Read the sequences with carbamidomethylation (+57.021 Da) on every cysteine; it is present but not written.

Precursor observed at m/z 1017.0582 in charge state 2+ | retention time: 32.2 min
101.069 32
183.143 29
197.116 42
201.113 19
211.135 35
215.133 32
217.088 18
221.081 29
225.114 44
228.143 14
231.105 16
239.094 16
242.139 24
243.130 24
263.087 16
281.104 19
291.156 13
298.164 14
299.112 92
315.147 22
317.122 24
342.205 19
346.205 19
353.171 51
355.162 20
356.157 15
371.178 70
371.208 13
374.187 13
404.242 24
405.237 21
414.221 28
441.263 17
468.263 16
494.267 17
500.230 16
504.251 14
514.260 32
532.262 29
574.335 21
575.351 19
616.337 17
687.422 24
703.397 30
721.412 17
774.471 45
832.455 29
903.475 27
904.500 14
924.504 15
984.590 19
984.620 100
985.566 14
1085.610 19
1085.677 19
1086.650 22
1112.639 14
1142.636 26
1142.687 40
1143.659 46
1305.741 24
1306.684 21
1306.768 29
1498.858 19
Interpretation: ELQFPLYGTPLSLGLIGSK
Match probability: 0.90
PTMs: none
Formula: C96H153N21O27
Calculated monoisotopic mass: 2032.1245 Da
Mass error: -11.1 ppm
Cleavages seen: 6 of 18
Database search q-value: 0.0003
Source protein: Ribonuclease J (rnj, P56185)
Location: 221-239
Protein's organism: Helicobacter pylori
Neutral mass: 2032.102 Da
Stretches of unproven order: E1-L2, Q3-L6, P10-L11, S12-K19
What each peak is: 774.471 = y8, 984.620 = y10 +PL, 1085.677 = y11 +T, 1142.687 = y12 +G, 1305.741 = y13 +Y, 243.130 = b2 +EL, 1498.858 = y15-NH3

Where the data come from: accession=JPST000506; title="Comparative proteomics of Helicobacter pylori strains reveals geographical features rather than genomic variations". The digestion used trypsin.